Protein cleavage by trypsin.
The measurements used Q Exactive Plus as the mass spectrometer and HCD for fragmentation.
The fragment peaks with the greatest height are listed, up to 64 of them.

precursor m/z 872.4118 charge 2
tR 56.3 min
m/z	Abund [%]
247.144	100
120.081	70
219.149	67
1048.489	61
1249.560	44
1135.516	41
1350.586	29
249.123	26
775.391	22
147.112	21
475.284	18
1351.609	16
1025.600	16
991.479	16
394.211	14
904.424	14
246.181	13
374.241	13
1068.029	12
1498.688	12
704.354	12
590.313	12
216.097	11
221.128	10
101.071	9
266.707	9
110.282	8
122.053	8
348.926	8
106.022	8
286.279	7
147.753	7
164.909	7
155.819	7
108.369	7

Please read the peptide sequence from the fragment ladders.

Precursor (2+) at m/z 872.4118: neutral mass 1742.809 Da.

For the y series, read from the C-terminus and start from water plus a proton (19.018):
y1 147.112: +128.094 = K
y2 246.181: +99.069 = V
y3 374.241: +128.060 = Q
y4 475.284: +101.043 = T
y5 590.313: +115.029 = D
y6 704.354: +114.041 = N
y7 775.391: +71.037 = A
y8 904.424: +129.033 = E
y10 1048.489: +144.065 = tentatively G + S, order unknown
y11 1135.516: +87.027 = S
y12 1249.560: +114.044 = N
Subtracting the last y ion from MH+: 494.26 = a gap that this step does not resolve

The b-ion series, read from the N-terminus, with a start of 1.007 (one proton):
b2 247.144: +246.137 = tentatively F + V, order unknown
b3 394.211: +147.067 = F

Joining the ladders at b 394.211 and y 1249.560: 101.05 = T

From these steps alone: {246.137}FTNS{144.065}EANDTQVK.

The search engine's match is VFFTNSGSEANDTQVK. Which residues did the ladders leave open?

VF accounts for the 246.137 gap (calc. 246.137).
GS accounts for the 144.065 gap (calc. 144.053).
The whole peptide comes to 1742.811 Da, against 1742.809 measured.

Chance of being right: 0.99
Fragment ions:
imm(Q): 101.071
imm(F): 120.081
y(1): 147.112
int(TN): 216.097
a(2): 219.149
int(FT-CO): 221.128
y(2): 246.181
b(2): 247.144
int(FT): 249.123
y(3): 374.241
b(3): 394.211
y(4): 475.284
y(5): 590.313
y(6): 704.354
y(7): 775.391
y(8): 904.424
y(9): 991.479
y(10): 1048.489
y(11): 1135.516
y(12): 1249.560